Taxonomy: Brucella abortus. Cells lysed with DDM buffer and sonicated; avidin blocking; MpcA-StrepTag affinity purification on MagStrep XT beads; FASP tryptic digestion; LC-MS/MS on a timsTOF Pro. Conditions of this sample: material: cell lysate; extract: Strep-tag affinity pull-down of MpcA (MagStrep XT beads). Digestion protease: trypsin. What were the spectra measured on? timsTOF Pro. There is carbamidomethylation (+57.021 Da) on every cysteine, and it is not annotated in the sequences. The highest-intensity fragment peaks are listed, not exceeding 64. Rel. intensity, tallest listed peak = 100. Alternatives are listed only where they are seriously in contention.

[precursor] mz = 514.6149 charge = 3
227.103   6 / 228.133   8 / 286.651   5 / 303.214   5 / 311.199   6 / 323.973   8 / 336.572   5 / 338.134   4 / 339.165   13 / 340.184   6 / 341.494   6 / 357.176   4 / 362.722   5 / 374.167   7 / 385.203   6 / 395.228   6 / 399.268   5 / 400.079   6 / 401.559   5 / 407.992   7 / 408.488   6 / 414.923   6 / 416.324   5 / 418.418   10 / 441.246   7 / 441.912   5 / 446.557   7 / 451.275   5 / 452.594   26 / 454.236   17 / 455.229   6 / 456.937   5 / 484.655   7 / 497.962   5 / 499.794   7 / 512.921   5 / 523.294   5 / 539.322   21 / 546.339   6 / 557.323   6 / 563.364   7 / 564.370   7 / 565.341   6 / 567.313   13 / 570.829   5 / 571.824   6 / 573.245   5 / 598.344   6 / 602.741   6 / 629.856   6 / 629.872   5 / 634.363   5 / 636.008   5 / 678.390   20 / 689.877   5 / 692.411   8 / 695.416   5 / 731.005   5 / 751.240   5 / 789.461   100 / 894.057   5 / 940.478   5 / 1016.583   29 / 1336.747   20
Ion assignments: 303.214 = y2 +KR, 563.364 = y4 +FI, 692.411 = y5 +E, 789.461 = y6 +P, 395.228 = y6^2+, 1016.583 = y8 +NI, 565.341 = y9^2+ +L, 629.856 = y10^2+ +E, 678.390 = y11^2+ +P, 452.594 = y11^3+, 399.268 = y3-NH3, 546.339 = y4-NH3, 499.794 = y8-H2O^2+, 339.165 = int(ELN-H2O), 340.184 = int(PEL), 357.176 = int(ELN), 567.313 = int(PELNI)
Top candidate: GEPELNIPEFIKR
Estimated probability: 0.99
Molecular formula: C70H112N18O21
Theoretical neutral mass: 1540.8249 Da
Bonds covered: 8 of 12
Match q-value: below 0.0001
Organism: Brucella abortus
Observed mass: 1540.823 Da